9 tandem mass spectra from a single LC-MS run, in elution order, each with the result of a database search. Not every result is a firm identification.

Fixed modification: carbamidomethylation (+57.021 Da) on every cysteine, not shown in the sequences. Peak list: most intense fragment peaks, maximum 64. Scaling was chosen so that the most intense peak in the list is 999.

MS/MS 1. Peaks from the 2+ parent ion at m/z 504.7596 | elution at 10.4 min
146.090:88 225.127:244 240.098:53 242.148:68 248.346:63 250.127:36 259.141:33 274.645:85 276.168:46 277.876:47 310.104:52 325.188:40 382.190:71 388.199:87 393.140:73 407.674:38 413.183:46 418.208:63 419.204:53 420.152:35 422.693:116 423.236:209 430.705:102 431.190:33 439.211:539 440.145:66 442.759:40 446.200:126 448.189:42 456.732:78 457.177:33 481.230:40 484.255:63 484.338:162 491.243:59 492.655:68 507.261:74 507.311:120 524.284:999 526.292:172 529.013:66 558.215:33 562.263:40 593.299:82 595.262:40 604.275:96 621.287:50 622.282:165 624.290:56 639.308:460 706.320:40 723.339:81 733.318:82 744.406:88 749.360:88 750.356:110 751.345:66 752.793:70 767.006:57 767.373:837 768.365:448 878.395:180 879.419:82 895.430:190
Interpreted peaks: 276.168 -> y2 +TR; 423.236 -> y3 +F; 524.284 -> y4 +T; 639.308 -> y5 +N[+0.9840]; 767.373 -> y6 +Q; 895.430 -> y7 +Q; 242.148 -> b2 +IQ; 259.141 -> y2-NH3; 507.261 -> y4-NH3; 622.282 -> y5-NH3; 749.360 -> y6-H2O; 878.395 -> y7-NH3; 439.211 -> y7-H2O++; 225.127 -> b2-NH3
Proposed peptide: IQQN[+0.9840]TFTR, 99%

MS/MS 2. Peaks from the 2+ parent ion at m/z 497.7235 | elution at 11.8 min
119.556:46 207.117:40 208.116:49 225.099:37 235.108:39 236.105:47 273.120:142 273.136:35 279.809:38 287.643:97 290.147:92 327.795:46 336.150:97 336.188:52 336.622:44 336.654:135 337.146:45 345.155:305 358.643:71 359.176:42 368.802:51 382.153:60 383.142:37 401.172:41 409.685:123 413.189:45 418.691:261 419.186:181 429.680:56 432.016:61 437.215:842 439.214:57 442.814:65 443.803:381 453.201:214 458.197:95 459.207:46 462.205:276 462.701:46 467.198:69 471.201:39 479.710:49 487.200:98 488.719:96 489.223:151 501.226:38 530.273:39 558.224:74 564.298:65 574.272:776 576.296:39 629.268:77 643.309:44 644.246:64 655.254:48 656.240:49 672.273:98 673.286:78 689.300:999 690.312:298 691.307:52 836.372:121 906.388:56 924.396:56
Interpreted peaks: 290.147 -> y2 +DR; 437.215 -> y3 +F; 574.272 -> y4 +H; 287.643 -> y4++; 689.300 -> y5 +N[+0.9840]; 345.155 -> y5++; 836.372 -> y6 +F; 418.691 -> y6++; 462.205 -> y7++ +S; 558.224 -> b5; 273.120 -> y2-NH3; 672.273 -> y5-NH3; 336.150 -> y5-H2O++; 409.685 -> y6-H2O++; 906.388 -> y7-NH3; 453.201 -> y7-H2O++; 488.719 -> precursor-H2O++; 235.108 -> internal SF
Proposed peptide: ASFN[+0.9840]HFDR, 99%

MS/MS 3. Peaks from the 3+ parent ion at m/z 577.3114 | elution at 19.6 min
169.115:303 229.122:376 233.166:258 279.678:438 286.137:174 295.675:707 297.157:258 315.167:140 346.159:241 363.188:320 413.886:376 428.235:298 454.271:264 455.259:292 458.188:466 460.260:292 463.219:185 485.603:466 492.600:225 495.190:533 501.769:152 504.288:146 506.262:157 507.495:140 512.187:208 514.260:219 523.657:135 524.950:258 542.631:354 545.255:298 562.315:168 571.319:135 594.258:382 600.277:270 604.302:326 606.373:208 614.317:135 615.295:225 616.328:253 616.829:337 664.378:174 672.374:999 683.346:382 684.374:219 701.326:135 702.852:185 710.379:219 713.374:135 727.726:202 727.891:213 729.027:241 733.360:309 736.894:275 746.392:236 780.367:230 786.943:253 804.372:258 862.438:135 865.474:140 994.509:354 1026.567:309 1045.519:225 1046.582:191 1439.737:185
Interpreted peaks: none made
Proposed peptide: no reliable match

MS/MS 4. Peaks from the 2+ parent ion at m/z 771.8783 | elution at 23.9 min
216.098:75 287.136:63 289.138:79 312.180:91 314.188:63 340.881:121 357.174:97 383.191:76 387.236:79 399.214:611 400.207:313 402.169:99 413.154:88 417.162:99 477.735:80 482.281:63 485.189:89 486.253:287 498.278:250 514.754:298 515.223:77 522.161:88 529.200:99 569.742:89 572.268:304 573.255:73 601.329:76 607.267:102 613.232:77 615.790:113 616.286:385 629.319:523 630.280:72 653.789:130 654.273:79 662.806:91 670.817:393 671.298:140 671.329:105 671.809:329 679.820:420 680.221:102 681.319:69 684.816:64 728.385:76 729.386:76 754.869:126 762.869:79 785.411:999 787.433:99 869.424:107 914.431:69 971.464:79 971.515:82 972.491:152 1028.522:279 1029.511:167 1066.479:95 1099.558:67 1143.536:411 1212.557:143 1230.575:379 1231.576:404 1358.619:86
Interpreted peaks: 312.180 -> y2 +HR; 399.214 -> y3 +S; 498.278 -> y4 +V; 629.319 -> y5 +M; 728.385 -> y6 +V; 785.411 -> y7 +G; 486.253 -> y8++ +W; 1028.522 -> y9 +G; 514.754 -> y9++; 1143.536 -> y10 +N[+0.9840]; 1230.575 -> y11 +S; 615.790 -> y11++; 1358.619 -> y12 +Q; 679.820 -> y12++; 572.268 -> b6; 914.431 -> b9 +WGV; 1231.576 -> b12 +MVS; 684.816 -> b13++ +H; 477.735 -> y8-NH3++; 1212.557 -> y11-H2O; 607.267 -> y11-NH3++; 670.817 -> y12-H2O++; 671.298 -> y12-NH3++; 383.191 -> b4-NH3; 762.869 -> precursor-H2O++; 216.098 -> internal QS; 287.136 -> internal AQS
Proposed peptide: LAQSN[+0.9840]GWGVMVSHR, 99%

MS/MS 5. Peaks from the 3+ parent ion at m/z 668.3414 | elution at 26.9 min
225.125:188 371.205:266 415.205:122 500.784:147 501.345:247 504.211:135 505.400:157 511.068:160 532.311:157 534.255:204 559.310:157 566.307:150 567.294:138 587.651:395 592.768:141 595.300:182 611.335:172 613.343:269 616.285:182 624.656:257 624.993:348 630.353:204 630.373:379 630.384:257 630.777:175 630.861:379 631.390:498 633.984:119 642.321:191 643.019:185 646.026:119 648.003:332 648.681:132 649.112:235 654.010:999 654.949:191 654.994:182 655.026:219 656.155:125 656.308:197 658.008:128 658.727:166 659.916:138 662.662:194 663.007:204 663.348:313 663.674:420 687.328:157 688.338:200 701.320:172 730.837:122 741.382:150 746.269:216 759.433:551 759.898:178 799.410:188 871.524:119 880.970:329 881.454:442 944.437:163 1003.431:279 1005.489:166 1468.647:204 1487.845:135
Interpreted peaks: 501.345 -> y4; 630.384 -> y5 +E; 871.524 -> y7 +IQ; 500.784 -> y8++ +E; 566.307 -> y9++ +M; 630.353 -> y10++ +K; 880.970 -> y14++; 371.205 -> b3 +[+43.0058]-AQK; 687.328 -> b11++; 613.343 -> y5-NH3; 662.662 -> precursor-NH3+++
Proposed peptide: [+43.0058]-AQKDEEKMEIQEIQLK, 50%; AQK[+43.0058]DEEKMEIQEIQLK, 15%

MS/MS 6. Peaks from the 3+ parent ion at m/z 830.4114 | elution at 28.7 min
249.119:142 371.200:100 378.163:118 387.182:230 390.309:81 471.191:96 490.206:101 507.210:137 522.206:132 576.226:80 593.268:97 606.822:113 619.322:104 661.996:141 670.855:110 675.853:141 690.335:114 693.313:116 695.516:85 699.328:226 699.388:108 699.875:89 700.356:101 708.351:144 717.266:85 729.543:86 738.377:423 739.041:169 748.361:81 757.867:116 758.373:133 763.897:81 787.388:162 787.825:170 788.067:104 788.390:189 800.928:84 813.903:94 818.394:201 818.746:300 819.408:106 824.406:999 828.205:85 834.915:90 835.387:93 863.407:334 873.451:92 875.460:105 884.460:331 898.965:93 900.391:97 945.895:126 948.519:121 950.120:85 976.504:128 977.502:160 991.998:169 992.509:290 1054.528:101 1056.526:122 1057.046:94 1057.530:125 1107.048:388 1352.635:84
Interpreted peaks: 863.407 -> y8; 976.504 -> y9 +I; 606.822 -> y11++ +HV; 670.855 -> y12++ +K; 763.897 -> y14++ +EG; 884.460 -> y16++ +LQ; 991.998 -> y18++ +SQ; 1056.526 -> y19++ +E; 1107.048 -> y20++ +T; 787.388 -> y21+++ +F; 378.163 -> b3 +EFT; 507.210 -> b4 +E; 835.387 -> b7 +SQL; 813.903 -> b14++; 898.965 -> b16++ +GL; 1057.530 -> y10-H2O; 819.408 -> y15-NH3++; 875.460 -> y16-H2O++; 576.226 -> b5-H2O; 699.328 -> b12-NH3++; 748.361 -> b13-H2O++; 249.119 -> a2; 824.406 -> precursor-H2O+++
Proposed peptide: EFTESQLQEGKHVIGLQMGSN[+0.9840]R, 65%; EFTESQLQEGKHVIGLQ[+0.9840]MGSNR, 30%

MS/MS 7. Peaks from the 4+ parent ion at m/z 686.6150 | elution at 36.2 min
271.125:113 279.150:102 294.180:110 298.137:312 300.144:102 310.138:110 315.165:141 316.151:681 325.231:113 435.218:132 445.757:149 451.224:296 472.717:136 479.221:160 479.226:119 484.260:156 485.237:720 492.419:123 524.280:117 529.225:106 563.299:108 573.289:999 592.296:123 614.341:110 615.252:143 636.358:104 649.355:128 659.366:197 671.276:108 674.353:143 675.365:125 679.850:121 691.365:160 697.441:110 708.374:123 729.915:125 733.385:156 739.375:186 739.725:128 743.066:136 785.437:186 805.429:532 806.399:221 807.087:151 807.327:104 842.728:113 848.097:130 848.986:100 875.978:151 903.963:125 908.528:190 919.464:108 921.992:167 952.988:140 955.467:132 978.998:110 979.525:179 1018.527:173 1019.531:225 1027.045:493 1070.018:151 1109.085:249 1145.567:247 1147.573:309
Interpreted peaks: 294.180 -> y2 +FK; 524.280 -> y4 +MV; 708.374 -> y6 +PS; 805.429 -> y7 +P; 919.464 -> y8 +N; 1145.567 -> y10 +PE; 573.289 -> y10++; 848.986 -> y15++; 614.341 -> y17+++ +GS; 1027.045 -> y19++ +PD; 739.375 -> y20+++ +Y; 691.365 -> b6; 1018.527 -> b19++; 674.353 -> b6-NH3; 298.137 -> internal N[+0.9840]SL-H2O; 316.151 -> internal N[+0.9840]SL; 485.237 -> internal PDGSK
Proposed peptide: LVN[+0.9840]SLYPDGSKPVKVPENPPSMVFK, 80%

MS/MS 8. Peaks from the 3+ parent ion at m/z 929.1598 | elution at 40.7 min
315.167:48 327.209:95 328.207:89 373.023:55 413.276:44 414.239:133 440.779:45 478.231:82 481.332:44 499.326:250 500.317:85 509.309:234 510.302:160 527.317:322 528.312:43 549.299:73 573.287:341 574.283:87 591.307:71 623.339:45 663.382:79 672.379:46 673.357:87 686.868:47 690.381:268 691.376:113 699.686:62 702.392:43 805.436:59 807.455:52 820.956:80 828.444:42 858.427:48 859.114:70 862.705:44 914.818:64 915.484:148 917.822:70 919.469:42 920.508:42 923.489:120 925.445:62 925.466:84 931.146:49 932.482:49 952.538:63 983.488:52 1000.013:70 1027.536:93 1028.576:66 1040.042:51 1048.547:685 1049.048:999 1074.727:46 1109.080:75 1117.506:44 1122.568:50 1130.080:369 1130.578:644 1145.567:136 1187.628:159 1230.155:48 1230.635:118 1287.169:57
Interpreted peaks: 805.436 -> y7; 919.469 -> y8 +N; 1145.567 -> y10 +PE; 573.287 -> y10++; 686.868 -> y12++ +KV; 1000.013 -> y18++; 1048.547 -> y19++ +P; 1130.080 -> y20++ +Y; 1230.155 -> y22++ +SL; 1287.169 -> y23++ +N; 327.209 -> b3 +LVN; 414.239 -> b4 +S; 527.317 -> b5 +L; 690.381 -> b6 +Y; 820.956 -> b15++; 1040.042 -> y19-NH3++; 509.309 -> b5-H2O; 672.379 -> b6-H2O; 673.357 -> b6-NH3; 499.326 -> a5; 923.489 -> precursor-NH3+++; 315.167 -> internal NSL; 478.231 -> internal NSLY; 1049.048 -> y19++ isotope; 1130.578 -> y20++ isotope
Proposed peptide: LVNSLYPDGSK[+43.0058]PVKVPENPPSMVFK, 25%; LVNSLYPDGSKPVK[+43.0058]VPENPPSMVFK, 10%

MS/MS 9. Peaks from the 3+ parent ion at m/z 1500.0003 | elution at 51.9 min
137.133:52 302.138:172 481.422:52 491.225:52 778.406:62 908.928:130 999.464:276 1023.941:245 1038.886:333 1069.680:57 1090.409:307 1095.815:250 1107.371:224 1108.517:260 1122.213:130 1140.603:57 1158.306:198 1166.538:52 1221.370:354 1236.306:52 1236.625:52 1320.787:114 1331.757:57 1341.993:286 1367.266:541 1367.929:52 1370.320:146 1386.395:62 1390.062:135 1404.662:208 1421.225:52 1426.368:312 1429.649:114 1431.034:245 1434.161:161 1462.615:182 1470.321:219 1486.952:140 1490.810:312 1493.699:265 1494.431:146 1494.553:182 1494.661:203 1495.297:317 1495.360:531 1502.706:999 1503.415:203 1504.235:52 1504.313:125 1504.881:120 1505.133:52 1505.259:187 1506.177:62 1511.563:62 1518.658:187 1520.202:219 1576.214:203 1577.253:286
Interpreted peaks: 908.928 -> y14++; 1108.517 -> y18++; 1518.658 -> y25++; 1576.214 -> y26++ +N[+0.9840]; 302.138 -> b3 +ATE; 999.464 -> b9
Proposed peptide: ATEVPVSWESFNN[+0.9840]GDCFILDLGNDIYQWCGSNSNRFER, 45%; ATEVPVSWESFNNGDCFILDLGNDIYQWCGSNSNRFER isolated at M+1, 5%

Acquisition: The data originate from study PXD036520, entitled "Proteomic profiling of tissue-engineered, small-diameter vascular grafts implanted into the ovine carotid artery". The sample material stems from Ovis aries. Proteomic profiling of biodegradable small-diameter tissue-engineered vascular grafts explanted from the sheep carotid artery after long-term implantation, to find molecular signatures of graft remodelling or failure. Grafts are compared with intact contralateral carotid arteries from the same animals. Enzyme: trypsin. Mass spectrometer used: timsTOF Pro.